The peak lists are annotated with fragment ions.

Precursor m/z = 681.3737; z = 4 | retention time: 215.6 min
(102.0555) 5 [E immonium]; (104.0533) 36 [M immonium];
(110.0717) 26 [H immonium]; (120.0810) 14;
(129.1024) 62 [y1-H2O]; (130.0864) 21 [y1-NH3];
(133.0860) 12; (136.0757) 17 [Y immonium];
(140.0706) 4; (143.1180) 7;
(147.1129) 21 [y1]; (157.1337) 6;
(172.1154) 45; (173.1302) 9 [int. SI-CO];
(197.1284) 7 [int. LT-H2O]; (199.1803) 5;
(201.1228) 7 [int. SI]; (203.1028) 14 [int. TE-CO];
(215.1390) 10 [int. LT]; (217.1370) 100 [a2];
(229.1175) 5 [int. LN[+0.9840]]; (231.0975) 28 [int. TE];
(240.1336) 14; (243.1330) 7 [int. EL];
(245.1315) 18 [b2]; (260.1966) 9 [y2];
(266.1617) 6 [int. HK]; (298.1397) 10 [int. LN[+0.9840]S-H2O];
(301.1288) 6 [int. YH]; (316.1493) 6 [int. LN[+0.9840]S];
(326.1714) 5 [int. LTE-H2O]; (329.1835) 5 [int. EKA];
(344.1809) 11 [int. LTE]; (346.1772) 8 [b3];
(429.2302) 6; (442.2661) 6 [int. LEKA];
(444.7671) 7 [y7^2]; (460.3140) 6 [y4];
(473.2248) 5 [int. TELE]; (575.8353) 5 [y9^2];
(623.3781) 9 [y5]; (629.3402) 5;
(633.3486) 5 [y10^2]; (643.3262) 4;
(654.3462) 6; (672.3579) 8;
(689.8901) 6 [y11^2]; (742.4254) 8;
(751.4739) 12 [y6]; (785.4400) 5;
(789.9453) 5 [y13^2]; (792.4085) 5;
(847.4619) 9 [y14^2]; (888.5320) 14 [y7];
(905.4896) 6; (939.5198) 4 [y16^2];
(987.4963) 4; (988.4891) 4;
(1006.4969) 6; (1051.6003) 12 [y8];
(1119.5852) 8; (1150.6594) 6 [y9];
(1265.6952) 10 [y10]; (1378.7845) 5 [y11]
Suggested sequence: MLTELEKALN[+0.9840]SIIDVYHKYSLIK
ID confidence: near certain
Calculated monoisotopic mass: 2721.4663 Da
Precursor mass error: -0.2 ppm
Backbone bonds with an ion: 15 of 22
Protein: Protein S100-A8 (S100A8, P05109)
Taxon: Homo sapiens
Measured neutral mass: 2721.466 Da

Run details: Biological source: Homo sapiens. The sample: material: peripheral blood mononuclear cells; treatment: inflammatory stimulation; extract: cytoplasmic protein fraction; method: Q Exactive, shotgun LC-MS/MS. The proteins had been digested by trypsin. Fragmented by HCD.